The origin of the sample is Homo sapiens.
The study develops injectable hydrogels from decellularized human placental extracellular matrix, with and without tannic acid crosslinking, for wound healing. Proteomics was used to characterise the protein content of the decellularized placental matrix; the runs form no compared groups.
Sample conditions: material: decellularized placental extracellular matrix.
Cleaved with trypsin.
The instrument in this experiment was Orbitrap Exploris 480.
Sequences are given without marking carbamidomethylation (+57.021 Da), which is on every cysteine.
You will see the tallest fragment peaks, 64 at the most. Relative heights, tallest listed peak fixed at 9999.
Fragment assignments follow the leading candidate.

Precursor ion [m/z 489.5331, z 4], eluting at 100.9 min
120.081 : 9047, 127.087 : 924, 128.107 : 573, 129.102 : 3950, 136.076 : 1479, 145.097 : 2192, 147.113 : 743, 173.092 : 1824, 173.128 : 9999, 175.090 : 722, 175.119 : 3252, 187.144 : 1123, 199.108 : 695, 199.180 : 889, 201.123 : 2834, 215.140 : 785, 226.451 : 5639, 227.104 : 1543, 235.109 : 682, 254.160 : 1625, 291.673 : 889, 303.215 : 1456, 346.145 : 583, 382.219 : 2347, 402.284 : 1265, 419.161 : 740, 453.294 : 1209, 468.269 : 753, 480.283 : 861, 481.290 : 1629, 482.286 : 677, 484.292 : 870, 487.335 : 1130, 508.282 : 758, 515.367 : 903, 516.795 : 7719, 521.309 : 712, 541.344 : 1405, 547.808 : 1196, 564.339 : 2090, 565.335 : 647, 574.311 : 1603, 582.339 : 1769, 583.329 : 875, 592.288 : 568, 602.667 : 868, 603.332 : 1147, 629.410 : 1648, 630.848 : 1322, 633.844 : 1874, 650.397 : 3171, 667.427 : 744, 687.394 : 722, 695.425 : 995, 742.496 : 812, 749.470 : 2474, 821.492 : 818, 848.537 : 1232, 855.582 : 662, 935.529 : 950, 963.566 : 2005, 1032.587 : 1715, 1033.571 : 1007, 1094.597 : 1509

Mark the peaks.
175.12	y1
564.34	y4
821.49	y6
935.53	y7
468.27	y7^2+
1032.59	y8
516.80	y8^2+
574.31	y9^2+
630.85	y10^2+
687.39	y11^2+
254.16	b2
382.22	b3
481.29	b4
582.34	b5
291.67	b5^2+
695.43	b6
508.28	y8-NH3^2+
453.29	a4
667.43	a6
136.08	Y immonium

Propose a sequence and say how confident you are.
RPQVTLLDPNEKYLLR
Conf.: 99%
Other candidates: none found
Likely co-fragmented peptide: TVTAMDVVYALKR (3+, m/z 489.61): b2 201.12, y2 303.22, y4 487.34, y5 650.40, y6 749.47, y7 848.54, y8 963.57, y9 1094.60